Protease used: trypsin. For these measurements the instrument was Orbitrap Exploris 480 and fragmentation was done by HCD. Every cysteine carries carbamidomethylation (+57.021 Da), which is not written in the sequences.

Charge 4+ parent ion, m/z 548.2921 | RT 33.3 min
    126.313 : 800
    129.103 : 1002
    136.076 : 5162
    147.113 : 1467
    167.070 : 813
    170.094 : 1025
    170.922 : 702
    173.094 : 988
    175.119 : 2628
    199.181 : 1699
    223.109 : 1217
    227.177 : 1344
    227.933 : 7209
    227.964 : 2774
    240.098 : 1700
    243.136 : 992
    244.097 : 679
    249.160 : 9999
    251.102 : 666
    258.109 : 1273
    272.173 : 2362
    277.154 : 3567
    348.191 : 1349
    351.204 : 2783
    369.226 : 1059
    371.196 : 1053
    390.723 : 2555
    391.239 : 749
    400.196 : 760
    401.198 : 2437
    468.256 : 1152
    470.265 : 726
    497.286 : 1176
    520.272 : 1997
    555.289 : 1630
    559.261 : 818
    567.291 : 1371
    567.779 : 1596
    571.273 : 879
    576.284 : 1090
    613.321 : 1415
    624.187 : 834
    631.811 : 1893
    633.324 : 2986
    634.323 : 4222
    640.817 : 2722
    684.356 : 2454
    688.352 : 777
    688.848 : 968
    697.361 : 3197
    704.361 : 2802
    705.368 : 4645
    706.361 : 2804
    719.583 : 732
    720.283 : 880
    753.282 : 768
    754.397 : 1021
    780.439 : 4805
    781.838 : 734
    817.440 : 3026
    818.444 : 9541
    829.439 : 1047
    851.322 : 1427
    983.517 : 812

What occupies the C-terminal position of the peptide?
K, lysine.

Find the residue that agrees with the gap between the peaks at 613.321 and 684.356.
The separation is 71.035, consistent with alanine (A) at residue mass 71.037.

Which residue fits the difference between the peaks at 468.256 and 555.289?
Spacing 87.033 -> serine (S), residue mass 87.032.

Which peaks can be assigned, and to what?
y1-H2O+ 129.10
y1+ 147.11
a2+ 199.18
b2+ 227.18
internal LEQ 371.20
y7++ 390.72
y4+ 468.26
y5+ 555.29
y10-H2O++ 567.29
y10-NH3++ 567.78
y10++ 576.28
b5+ 613.32
y11-H2O++ 631.81
y11++ 640.82
b6+ 684.36
y12-H2O++ 688.35
y12-NH3++ 688.85
y12++ 697.36
y7+ 780.44
b14++ 818.44

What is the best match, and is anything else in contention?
{"LLEQEALLEQQDPKSPSHK": 0.99}

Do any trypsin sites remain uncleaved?
1 missed: after K14.